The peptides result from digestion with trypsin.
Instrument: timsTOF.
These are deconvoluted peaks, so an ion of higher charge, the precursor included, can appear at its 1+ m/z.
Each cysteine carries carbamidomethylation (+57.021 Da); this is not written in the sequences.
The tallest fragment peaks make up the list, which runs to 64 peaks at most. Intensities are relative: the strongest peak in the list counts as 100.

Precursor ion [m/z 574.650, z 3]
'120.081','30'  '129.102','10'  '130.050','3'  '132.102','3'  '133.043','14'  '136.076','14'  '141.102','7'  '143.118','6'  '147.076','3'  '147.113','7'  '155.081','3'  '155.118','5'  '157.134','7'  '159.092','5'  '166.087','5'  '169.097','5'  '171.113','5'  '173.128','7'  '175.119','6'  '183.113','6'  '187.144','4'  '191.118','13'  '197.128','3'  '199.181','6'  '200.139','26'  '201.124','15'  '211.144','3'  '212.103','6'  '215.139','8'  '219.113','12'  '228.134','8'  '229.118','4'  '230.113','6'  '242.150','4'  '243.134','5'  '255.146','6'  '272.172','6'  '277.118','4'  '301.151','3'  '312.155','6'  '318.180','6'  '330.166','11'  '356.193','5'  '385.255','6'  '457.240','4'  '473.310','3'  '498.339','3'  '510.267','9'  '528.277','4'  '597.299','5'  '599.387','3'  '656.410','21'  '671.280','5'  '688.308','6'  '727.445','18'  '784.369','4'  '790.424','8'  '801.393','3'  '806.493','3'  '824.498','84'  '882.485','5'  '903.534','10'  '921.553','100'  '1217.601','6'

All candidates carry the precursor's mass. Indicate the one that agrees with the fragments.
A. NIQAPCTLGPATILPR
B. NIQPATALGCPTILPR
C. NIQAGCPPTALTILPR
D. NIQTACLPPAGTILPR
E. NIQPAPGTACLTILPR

D, NIQTACLPPAGTILPR.

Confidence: 99%
Annotated peaks:
ion	m/z
y9	921.553
y8	824.498
a2	200.139
y6	656.410
y7	727.445
imm C(cam)	133.043
y9-H2O	903.534
b5-H2O	510.267
internal-TI	215.139
b2	228.134
internal-PA-CO	141.102
y2	272.172
internal-QT	230.113
y1	175.119
y3	385.255
b6	688.308
y2-NH3	255.146
internal-QT-H2O	212.103
b6-NH3	671.280
internal-PA	169.097
b3	356.193
internal-TI-CO	187.144
b4	457.240
b5	528.277
b7-NH3	784.369
internal-IQ	242.150
internal-LP	211.144
b7	801.393
internal-TI-H2O	197.128
y8-H2O	806.493
internal-QTA	301.151
y4	498.339
y5	599.387